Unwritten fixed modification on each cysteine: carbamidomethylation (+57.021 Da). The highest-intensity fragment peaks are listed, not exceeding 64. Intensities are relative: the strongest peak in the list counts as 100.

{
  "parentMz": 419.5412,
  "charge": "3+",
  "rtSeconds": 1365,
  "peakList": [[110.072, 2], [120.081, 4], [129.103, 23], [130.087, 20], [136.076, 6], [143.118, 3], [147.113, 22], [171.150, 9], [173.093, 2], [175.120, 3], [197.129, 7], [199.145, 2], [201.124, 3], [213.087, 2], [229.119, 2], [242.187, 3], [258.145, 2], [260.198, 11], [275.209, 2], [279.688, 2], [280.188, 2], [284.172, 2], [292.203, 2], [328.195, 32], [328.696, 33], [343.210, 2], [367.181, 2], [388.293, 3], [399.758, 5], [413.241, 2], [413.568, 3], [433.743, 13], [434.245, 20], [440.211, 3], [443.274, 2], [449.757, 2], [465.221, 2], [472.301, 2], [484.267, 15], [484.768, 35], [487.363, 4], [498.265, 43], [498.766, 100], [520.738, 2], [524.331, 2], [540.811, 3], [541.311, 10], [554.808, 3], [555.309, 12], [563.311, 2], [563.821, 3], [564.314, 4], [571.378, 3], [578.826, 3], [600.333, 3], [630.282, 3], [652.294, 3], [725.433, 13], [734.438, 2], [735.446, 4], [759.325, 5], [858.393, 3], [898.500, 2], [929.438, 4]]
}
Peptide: VVEAVECWHK
Posterior probability: 90%
Mods: only the fixed ones
Matched intensity: 18%
Cleavages seen: 7 of 9
From protein: Agmatinase, mitochondrial (agmat, Q08C97)
Position in protein: 258-267
Observed mass: 1255.602 Da
Peak identities: y1 (147.113), y2 (284.172), y4 (630.282), y5 (759.325), y6 (858.393), y7 (929.438), y7^2 (465.221), b2 (199.145), y1-H2O (129.103), y1-NH3 (130.087), y8-H2O^2 (520.738), a2 (171.150), imm(H) (110.072)

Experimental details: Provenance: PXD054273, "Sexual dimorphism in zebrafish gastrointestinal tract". Organism of origin: Danio rerio. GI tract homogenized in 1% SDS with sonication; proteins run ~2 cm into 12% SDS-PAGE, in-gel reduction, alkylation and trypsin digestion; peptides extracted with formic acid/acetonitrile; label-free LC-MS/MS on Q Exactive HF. Conditions of this sample: material: gastrointestinal tract. Digest: trypsin. Mass spectrometer Q Exactive HF, fragmentation HCD.